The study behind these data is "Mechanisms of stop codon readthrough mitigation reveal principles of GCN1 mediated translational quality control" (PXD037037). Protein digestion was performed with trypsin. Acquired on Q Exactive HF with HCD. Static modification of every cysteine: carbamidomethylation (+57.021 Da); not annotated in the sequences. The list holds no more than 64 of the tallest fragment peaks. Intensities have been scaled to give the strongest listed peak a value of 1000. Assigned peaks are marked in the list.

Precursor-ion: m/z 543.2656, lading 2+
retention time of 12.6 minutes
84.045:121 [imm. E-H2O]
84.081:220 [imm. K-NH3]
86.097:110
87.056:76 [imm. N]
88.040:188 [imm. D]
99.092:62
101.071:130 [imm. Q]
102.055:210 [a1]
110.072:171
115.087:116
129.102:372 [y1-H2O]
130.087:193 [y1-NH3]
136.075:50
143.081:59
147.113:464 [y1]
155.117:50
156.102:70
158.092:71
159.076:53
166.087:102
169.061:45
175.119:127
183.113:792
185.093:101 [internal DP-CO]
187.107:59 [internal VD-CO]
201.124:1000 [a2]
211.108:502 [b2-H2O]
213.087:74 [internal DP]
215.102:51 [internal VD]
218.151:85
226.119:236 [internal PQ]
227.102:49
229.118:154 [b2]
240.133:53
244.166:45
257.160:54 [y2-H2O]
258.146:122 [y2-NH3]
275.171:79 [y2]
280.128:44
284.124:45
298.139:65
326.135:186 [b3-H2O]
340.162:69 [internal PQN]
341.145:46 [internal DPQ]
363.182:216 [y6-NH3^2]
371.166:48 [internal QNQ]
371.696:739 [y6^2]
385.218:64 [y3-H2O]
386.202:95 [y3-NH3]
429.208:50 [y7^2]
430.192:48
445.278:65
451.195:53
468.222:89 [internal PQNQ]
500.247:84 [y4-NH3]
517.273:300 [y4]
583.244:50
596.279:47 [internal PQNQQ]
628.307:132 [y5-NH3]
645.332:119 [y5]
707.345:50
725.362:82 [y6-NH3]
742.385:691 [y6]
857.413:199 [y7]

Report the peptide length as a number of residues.
Length: 9 residues.

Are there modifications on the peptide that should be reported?
No, nothing to report.

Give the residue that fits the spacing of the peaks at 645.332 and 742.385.
Here the gap is 97.053, a match for proline (P) with its residue mass of 97.053.

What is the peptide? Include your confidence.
{"EVDPQNQQK": "99%"}

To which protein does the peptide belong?
ALG-1 INteracting protein (ain-1, Q17740, Caenorhabditis elegans), residues 572 to 580.

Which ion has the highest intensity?
m/z: 201.124 | Ion: a2 | Description: the first 2 residues (EV), charge 1+, minus CO